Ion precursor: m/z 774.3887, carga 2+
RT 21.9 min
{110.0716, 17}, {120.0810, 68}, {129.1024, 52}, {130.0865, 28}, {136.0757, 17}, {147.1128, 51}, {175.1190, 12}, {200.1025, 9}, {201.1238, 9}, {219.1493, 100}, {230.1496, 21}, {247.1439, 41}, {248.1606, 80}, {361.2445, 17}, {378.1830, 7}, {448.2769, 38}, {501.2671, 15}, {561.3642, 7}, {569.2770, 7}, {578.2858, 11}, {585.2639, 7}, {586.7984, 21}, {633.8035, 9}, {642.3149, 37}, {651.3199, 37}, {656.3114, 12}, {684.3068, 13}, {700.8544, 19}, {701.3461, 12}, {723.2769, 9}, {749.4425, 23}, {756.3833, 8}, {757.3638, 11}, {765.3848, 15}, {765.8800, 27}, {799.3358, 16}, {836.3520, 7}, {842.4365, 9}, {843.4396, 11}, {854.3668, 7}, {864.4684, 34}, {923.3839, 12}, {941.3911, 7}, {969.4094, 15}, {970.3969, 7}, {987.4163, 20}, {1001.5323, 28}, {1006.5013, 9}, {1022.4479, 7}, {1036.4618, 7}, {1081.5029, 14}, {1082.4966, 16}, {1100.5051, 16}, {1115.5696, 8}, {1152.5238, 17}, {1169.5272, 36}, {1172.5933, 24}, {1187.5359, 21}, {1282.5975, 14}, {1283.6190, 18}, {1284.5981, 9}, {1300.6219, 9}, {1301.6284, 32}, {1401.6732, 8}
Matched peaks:
110.0716: immonium H
120.0810: immonium F
129.1024: y1-H2O
130.0865: y1-NH3
147.1128: y1
201.1238: int IS
219.1493: a2
230.1496: y2-H2O
247.1439: b2
248.1606: y2
361.2445: y3
448.2769: y4
501.2671: y9(2+)
561.3642: y5
578.2858: y11-NH3(2+)
585.2639: b11-H2O(2+)
586.7984: y11(2+)
642.3149: y12-H2O(2+)
651.3199: y12(2+)
656.3114: a6
684.3068: b6
700.8544: y13(2+)
749.4425: y7
765.3848: parent-H2O(2+)
765.8800: parent-NH3(2+)
799.3358: b7
864.4684: y8
969.4094: b9-H2O
970.3969: b9-NH3
987.4163: b9
1001.5323: y9
1082.4966: b10-H2O
1100.5051: b10
1115.5696: y10
1169.5272: b11-H2O
1172.5933: y11
1187.5359: b11
1282.5975: b12-H2O
1283.6190: y12-H2O
1284.5981: y12-NH3
1300.6219: b12
1301.6284: y12
1401.6732: b13
Best hit: FVEGNHDSTISLTK
Assignment confidence: 99%
Other contenders: none found
Molecular formula: C67H106N18O24; Monoisotopic mass: 1546.7627 Da; Precursor mass error: +0.1 ppm; Backbone bonds with an ion: 12 of 13

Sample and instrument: The sample comes from Ursus arctos arctos. Experimental condition: material: blood plasma (EDTA); extract: 50K MWCO filter permeate. Proteolysis was carried out with trypsin. Spectra were recorded on Q Exactive HF using HCD fragmentation.